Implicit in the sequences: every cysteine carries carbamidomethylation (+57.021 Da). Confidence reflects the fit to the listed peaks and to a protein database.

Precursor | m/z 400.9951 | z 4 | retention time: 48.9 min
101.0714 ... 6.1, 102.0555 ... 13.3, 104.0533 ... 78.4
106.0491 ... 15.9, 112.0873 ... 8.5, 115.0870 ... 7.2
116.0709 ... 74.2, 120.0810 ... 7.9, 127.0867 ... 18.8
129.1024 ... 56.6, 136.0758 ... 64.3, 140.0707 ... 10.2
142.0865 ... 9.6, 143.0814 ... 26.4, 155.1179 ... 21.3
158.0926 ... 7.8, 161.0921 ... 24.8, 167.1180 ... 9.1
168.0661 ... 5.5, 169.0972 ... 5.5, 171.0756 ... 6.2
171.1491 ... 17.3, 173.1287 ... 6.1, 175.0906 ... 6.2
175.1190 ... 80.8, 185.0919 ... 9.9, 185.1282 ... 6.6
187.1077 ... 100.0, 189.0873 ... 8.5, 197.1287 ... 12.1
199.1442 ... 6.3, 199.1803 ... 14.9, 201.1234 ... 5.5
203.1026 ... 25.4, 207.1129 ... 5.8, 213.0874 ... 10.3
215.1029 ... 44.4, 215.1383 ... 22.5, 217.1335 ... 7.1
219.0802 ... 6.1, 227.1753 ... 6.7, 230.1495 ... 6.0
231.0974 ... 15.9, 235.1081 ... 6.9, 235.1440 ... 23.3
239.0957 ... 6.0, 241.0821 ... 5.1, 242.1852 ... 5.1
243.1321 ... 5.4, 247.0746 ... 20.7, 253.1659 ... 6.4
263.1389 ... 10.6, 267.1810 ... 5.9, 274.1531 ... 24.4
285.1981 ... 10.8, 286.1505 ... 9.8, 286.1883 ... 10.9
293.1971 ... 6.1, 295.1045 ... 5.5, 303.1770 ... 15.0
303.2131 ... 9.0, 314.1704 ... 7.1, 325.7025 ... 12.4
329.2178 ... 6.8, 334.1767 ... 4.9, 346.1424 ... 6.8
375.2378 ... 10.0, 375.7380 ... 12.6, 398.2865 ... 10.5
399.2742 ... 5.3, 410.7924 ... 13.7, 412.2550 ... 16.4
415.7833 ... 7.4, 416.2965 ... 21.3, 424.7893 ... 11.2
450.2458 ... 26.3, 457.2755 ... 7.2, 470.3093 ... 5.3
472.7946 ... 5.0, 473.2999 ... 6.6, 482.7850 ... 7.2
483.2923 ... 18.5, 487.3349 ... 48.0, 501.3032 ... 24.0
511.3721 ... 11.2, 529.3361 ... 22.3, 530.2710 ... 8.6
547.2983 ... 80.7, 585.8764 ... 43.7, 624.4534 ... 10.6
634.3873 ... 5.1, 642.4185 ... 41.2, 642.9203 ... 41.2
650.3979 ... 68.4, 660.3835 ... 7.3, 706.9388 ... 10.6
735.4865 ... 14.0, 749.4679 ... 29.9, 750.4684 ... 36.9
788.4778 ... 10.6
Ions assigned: 175.1190 [y(1)] | 303.1770 [y(2)] | 450.2458 [y(3)] | 547.2983 [y(4)] | 274.1531 [y(4)(2+)] | 660.3835 [y(5)] | 788.4778 [y(6)] | 472.7946 [y(7)(2+)] | 529.3361 [y(8)(2+)] | 585.8764 [y(9)(2+)] | 642.4185 [y(10)(2+)] | 706.9388 [y(11)(2+)] | 189.0873 [b(2)] | 158.0926 [y(1)-NH3] | 286.1505 [y(2)-NH3] | 530.2710 [y(4)-NH3] | 171.0756 [b(2)-H2O] | 161.0921 [a(2)] | 398.2865 [internal-IRK] | 511.3721 [internal-LIRK] | 101.0714 [Imm-Q] | 102.0555 [Imm-E] | 112.0873 [Imm-R-NH3] | 120.0810 [Imm-F] | 642.9203 [y(10)(2+) 13C]
Candidate: STELLIRKLPFQR (confidence 99%)
Modified residues: none
Monoisotopic mass: 1599.9461 Da
Error: +3.3 ppm
Matched intensity: 29%
Bonds covered: 11 of 12

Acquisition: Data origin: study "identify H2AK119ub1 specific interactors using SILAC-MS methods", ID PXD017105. Organism of origin: Homo sapiens. Experimental condition: strain: HEK293T; material: nuclear extract pull-down; extract: mononucleosome pull-down, in-gel digest; bait: H2AK119ub1 mononucleosome and unmodified H2A mononucleosome mixed. Proteolytic enzyme: trypsin. The mass spectrometer used was Q Exactive, with HCD as the fragmentation method.